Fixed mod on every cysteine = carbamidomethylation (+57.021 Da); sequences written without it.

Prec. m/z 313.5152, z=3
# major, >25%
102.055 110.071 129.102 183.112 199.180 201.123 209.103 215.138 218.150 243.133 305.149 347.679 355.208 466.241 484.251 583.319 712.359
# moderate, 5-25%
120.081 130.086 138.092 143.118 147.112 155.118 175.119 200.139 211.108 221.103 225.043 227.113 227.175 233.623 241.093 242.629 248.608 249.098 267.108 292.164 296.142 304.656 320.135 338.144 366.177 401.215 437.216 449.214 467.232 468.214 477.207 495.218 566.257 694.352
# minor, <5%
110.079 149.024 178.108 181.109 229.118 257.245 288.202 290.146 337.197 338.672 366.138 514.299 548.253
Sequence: LIEVEHAK (0.99)
Mods: none; Formula: C42H71N11O13; Monoisotopic mass: 937.5233 Da; Matched intensity: 70%; Neutral mass: 937.524 Da; Order not shown by the fragments: none
Fragment annotation:
- 147.112: y1+ +K
- 218.150: y2+ +A
- 355.208: y3+ +H
- 178.108: y3++
- 484.251: y4+ +E
- 242.629: y4++
- 583.319: y5+ +V
- 292.164: y5++
- 712.359: y6+ +E
- 227.175: b2+ +LI
- 129.102: y1-H2O+
- 130.086: y1-NH3+
- 200.139: y2-H2O+
- 201.123: y2-NH3+
- 337.197: y3-H2O+
- 466.241: y4-H2O+
- 233.623: y4-H2O++
- 694.352: y6-H2O+
- 347.679: y6-H2O++
- 199.180: a2+
- 181.109: int. HA-CO
- 209.103: int. HA
- 211.108: int. EV-H2O
- 215.138: int. IE-CO
- 229.118: int. EV
- 243.133: int. IE
- 249.098: int. EH-H2O
- 267.108: int. EH
- 320.135: int. EHA-H2O
- 338.144: int. EHA
- 366.177: int. VEH
- 437.216: int. VEHA
- 495.218: int. EVEH
- 102.055: imm(E)
- 110.071: imm(H)

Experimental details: Biological source: Marchantia polymorpha. Conditions of this sample: run type: fraction series; material: thallus with rhizoids; pooled conditions: Tak-1, Tak-2, Mpfer-1, Mpmri-1; extract: strong cation exchange fractionation; fraction: SCX fraction 7. Digestion was done with trypsin. Acquisition: HCD on Q Exactive Plus.